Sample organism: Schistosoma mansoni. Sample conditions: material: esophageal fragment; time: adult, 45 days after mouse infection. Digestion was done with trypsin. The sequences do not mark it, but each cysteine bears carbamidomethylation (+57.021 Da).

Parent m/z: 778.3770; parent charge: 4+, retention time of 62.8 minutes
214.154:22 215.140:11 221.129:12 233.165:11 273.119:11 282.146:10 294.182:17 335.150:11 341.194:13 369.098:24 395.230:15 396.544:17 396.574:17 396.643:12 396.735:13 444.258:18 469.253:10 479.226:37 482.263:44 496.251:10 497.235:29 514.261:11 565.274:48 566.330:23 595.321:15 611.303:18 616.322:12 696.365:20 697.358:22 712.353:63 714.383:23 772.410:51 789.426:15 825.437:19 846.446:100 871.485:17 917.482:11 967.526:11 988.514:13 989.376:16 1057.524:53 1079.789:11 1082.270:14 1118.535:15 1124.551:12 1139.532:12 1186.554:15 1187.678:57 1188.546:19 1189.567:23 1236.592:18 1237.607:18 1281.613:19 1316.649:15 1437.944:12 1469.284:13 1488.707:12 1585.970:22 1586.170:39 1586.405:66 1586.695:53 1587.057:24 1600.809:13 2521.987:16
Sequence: QIGNTVTPTVTFTM(ox)DGDKMTMLTESTFK
Confidence in the match: high, 90%
Modified residues: oxidation on M14 | Elemental formula: C133H216N32O47S3 | Backbone bonds with an ion: 11 of 27 | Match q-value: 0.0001 | Source protein: 14 kDa fatty acid-binding protein (P29498) | Observed mass: 3109.479 Da | Residues whose order the peaks leave open: Q1-T5, V6-T7, P8-D15, G16-D17, K18-M19, T20-M21, F27-K28
Interpreted peaks:
214.154: a2
273.119: internal GNT
282.146: b3-NH3
294.182: y2
395.230: y3
482.263: y4
496.251: b5-H2O
497.235: b5-NH3
514.261: b5
595.321: b6-H2O
611.303: y5
696.365: b7-H2O
697.358: b7-NH3
712.353: y6
714.383: b7
825.437: y7
1057.524: y9
1316.649: y11
1488.707: y13
Another precursor seems to contribute: PNAIGIDLGTTYSCVGVFQHGK, 3+, precursor 778.72. Ions: y3 341.194, y4 469.253, b6 566.330, y5 616.322, y7 772.410, y8 871.485, y10 1118.535, y11 1281.613